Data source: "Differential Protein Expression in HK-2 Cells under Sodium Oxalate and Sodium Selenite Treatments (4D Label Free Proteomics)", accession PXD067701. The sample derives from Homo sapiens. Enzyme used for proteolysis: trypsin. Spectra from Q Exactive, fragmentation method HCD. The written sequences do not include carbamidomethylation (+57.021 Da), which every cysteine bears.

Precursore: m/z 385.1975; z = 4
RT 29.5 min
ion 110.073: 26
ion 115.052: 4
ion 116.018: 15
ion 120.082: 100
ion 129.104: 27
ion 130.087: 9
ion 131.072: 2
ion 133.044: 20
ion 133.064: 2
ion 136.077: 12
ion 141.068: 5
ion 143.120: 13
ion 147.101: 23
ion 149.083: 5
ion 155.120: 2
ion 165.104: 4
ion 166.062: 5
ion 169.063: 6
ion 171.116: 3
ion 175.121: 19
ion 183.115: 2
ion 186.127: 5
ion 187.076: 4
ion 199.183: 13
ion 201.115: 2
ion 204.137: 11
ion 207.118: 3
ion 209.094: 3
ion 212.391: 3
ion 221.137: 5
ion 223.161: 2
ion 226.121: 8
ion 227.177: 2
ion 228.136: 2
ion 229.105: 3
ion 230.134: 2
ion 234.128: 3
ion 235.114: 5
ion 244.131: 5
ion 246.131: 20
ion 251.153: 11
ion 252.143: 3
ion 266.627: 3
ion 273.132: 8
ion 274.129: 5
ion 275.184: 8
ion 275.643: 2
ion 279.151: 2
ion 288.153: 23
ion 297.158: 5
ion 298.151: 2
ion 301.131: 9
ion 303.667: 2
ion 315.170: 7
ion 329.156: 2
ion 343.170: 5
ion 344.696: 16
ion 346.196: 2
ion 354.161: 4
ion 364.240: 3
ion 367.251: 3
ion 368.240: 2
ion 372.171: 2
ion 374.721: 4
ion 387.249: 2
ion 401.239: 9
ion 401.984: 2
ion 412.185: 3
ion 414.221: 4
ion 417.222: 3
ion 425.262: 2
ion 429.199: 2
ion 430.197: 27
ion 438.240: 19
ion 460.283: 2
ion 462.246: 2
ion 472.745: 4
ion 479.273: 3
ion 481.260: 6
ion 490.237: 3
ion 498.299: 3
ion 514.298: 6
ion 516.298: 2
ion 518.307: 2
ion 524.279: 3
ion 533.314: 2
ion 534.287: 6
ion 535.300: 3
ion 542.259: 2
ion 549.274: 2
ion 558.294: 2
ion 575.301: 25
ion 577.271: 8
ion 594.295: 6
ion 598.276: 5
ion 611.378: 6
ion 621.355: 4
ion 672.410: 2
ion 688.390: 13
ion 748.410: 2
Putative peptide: DKADFCIIHYAGK [confident]
Intensity explained: 60%; Measured neutral mass: 1536.761 Da; Residues the ladder does not order: D1-K2, Y10-A11, G12-K13
Matched peaks: y2 at 204.14; y4 at 438.24; y5 at 575.30; y5 2+ at 288.15; y6 at 688.39; y6 2+ at 344.70; y6 3+ at 230.13; y7 2+ at 401.24; y8 2+ at 481.26; b2 at 244.13; b3 at 315.17; b4 at 430.20; b5 at 577.27; y1-H2O at 129.10; y1-NH3 at 130.09; y2-H2O at 186.13; y8-NH3 2+ at 472.75; b2-H2O at 226.12; b3-H2O at 297.16; b3-H2O 2+ at 149.08; b4-H2O at 412.19; b9-NH3 2+ at 542.26; a5 at 549.27; int(II-CO) at 199.18; int(II) at 227.18; int(IH) at 251.15; int(HY) at 301.13; int(IIH) at 364.24; int(HYA) at 372.17; int(IHY) at 414.22; imm H at 110.07; imm F at 120.08; imm C(cam) at 133.04; imm Y at 136.08